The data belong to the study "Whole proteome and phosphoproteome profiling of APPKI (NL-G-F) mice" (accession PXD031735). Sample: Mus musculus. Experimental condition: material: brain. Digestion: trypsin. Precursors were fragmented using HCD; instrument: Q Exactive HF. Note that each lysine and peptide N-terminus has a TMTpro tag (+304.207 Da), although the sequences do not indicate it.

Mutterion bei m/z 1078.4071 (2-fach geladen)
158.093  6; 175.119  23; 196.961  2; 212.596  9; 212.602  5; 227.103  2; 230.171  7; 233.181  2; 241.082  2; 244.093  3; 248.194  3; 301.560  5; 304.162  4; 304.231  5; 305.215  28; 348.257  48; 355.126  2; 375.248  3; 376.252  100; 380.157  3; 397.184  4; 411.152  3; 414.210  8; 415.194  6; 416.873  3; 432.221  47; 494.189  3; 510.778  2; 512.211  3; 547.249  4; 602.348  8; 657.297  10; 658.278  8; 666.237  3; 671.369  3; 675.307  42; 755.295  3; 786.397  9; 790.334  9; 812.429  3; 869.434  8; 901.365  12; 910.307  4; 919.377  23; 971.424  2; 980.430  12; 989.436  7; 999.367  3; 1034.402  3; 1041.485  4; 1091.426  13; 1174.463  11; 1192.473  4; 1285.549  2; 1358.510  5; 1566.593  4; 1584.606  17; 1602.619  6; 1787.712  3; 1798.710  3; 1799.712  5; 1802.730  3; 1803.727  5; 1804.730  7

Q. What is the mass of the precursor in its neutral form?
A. 2154.800 Da, which is the difference m/z − 1.00728 multiplied by 2.

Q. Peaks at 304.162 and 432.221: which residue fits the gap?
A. Taking the difference yields 128.059, in agreement with glutamine (Q), residue mass 128.059.

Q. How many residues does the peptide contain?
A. The peptide has 15 residues.

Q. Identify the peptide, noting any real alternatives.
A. APES(ph)DT(ph)GDEDQDQER, confident

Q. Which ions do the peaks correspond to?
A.
| m/z | ion |
|---|---|
| 376.252 | b1 |
| 348.257 | a1 |
| 432.221 | y3 |
| 675.307 | y5 |
| 305.215 | cleaved tag |
| 919.377 | y7 |
| 175.119 | y1 |
| 1091.426 | y9 |
| 901.365 | y7-H2O |
| 1174.463 | y10-H3PO4 |
| 657.297 | y5-H2O |
| 790.334 | y6 |
| 786.397 | b5-H3PO4 |
| 602.348 | b3 |
| 658.278 | y5-NH3 |
| 414.210 | y3-H2O |
| 415.194 | y3-NH3 |
| 158.093 | y1-NH3 |
| 547.249 | y4 |
| 304.162 | y2 |
| 671.369 | b4-H3PO4 |
| 1034.402 | y8 |
| 244.093 | int. DQ |
| 227.103 | int. PE |

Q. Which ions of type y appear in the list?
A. y1, y2, y3, y4, y5, y6, y7, y8 and y9.

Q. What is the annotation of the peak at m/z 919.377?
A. m/z 919.377 is identified as y7, representing the last 7 residues (EDQDQER), charge 1+.